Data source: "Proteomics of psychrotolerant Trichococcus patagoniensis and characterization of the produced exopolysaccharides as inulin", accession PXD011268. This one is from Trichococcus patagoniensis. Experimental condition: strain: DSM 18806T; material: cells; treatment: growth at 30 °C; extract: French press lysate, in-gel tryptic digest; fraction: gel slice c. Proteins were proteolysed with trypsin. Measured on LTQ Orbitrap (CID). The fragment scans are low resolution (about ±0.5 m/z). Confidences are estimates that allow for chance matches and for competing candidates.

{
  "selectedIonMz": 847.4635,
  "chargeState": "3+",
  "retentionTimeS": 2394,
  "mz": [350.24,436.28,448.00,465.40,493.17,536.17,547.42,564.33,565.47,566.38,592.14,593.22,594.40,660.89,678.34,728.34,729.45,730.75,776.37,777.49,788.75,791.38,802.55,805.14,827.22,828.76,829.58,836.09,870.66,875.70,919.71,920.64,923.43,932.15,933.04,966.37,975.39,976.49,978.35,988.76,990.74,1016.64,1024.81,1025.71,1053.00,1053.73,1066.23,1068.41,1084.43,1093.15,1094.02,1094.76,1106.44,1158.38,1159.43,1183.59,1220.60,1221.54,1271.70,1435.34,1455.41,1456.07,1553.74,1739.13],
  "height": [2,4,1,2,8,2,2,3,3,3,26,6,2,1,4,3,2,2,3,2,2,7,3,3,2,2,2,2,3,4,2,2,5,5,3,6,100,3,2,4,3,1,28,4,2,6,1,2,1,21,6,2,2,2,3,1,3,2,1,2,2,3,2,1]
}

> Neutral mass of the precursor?
2539.369 Da, obtained as 3 × (m/z − 1.00728).

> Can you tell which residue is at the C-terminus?
Arginine, R.

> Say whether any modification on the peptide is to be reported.
No, nothing to report.

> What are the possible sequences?
AGNIHVPIGKVSFDDAKLLENFR
Assignment confidence: secure, 99%
Close rivals: n/a

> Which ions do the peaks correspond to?
436.28 -> y3 | 678.34 -> y5 | 791.38 -> y6 | 919.71 -> y7 | 990.74 -> y8 | 1220.60 -> y10 | 1553.74 -> y13 | 975.39 -> y17 2+ | 1024.81 -> y18 2+ | 1093.15 -> y19 2+ | 493.17 -> b5 | 592.14 -> b6 | 875.70 -> b17 2+ | 932.15 -> b18 2+ | 988.76 -> b19 2+ | 1053.00 -> b20 2+ | 564.33 -> a6 | 593.22 -> b6 M+1 | 1221.54 -> y10 M+1